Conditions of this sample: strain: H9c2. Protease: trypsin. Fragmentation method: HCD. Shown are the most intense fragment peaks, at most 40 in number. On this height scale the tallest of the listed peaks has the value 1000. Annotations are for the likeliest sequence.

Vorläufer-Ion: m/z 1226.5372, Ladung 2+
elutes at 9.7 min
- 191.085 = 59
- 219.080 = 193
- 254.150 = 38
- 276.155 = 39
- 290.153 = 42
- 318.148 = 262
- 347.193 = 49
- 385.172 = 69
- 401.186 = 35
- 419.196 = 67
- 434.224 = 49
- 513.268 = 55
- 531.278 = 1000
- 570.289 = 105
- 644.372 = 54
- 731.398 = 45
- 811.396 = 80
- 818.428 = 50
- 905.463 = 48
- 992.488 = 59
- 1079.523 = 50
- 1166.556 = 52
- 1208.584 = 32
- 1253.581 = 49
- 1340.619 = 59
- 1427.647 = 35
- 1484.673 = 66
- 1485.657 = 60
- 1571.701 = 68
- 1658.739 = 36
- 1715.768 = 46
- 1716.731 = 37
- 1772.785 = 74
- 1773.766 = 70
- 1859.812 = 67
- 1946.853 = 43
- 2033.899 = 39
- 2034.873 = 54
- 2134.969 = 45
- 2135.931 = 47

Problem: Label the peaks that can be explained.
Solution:
276.155: y2
347.193: y3
434.224: y4
531.278: y5
644.372: y6
731.398: y7
818.428: y8
905.463: y9
992.488: y10
1079.523: y11
1166.556: y12
1253.581: y13
1340.619: y14
1427.647: y15
1484.673: y16
1571.701: y17
1658.739: y18
1715.768: y19
1772.785: y20
1859.812: y21
1946.853: y22
2033.899: y23
219.080: b2
318.148: b3
419.196: b4
513.268: y5-H2O
254.150: b3-CH4SO
401.186: b4-H2O
191.085: a2
290.153: a3
385.172: int PSAE

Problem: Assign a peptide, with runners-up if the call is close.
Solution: M(ox)AVTSSSGGSSGSSSSSSSSSIPSAEK
Reliability: confident, 99%